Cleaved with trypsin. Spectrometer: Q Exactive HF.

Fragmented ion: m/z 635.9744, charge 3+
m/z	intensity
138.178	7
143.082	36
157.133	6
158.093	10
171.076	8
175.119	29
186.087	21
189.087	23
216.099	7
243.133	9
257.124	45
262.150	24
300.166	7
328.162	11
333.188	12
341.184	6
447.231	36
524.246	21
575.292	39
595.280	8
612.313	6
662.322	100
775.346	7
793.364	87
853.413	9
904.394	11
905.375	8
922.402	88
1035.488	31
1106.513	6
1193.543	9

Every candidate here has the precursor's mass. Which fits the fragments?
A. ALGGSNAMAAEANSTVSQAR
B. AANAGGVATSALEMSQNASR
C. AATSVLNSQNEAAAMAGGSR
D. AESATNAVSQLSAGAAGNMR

Candidate B. Totals of matched b and y ions: 1 for A, 15 for B, 4 for C and 2 for D.

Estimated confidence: 99%
Fragment matches:
y6: 662.322
y8: 922.402
y7: 793.364
b3: 257.124
y5: 575.292
y4: 447.231
b2: 143.082
y9: 1035.488
y1: 175.119
y2: 262.150
internal TS: 189.087
internal AN: 186.087
b7-NH3: 524.246
y3: 333.188
b4: 328.162
y8-H2O: 904.394
y1-NH3: 158.093
b11-H2O: 853.413
internal LE: 243.133
y11: 1193.543
y8-NH3: 905.375
internal TS-H2O: 171.076
b8-NH3: 595.280
y7-H2O: 775.346
internal SQ: 216.099
a4: 300.166
b8: 612.313
y10: 1106.513